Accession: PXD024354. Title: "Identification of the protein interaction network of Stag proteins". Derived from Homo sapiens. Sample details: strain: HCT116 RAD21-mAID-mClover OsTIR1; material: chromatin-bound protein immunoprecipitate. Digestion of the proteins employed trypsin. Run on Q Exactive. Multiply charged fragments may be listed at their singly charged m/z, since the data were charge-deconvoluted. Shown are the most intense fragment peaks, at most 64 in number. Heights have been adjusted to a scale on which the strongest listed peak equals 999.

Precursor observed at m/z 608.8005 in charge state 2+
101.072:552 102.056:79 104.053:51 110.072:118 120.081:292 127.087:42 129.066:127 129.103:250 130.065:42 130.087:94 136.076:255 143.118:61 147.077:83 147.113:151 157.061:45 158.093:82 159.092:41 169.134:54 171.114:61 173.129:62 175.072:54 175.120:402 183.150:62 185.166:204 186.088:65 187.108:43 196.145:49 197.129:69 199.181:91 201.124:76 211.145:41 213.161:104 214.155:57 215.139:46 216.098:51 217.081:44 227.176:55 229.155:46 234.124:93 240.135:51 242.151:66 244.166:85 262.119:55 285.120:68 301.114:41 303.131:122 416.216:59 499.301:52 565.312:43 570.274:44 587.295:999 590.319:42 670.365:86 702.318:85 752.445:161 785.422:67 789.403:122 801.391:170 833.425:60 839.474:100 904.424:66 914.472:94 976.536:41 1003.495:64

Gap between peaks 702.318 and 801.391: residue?
The peaks are 99.073 apart, matching valine (V) with residue mass 99.068.

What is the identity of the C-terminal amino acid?
Arginine, i.e. R.

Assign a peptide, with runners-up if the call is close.
SSQIVDPWER
Probability correct: 0.99

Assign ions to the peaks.
175.120	y1
587.295	y4
702.318	y5
801.391	y6
914.472	y7
175.072	b2
303.131	b3
416.216	b4
158.093	y1-NH3
570.274	y4-NH3
157.061	b2-H2O
285.120	b3-H2O
147.077	a2
101.072	imm Q
102.056	imm E
159.092	imm W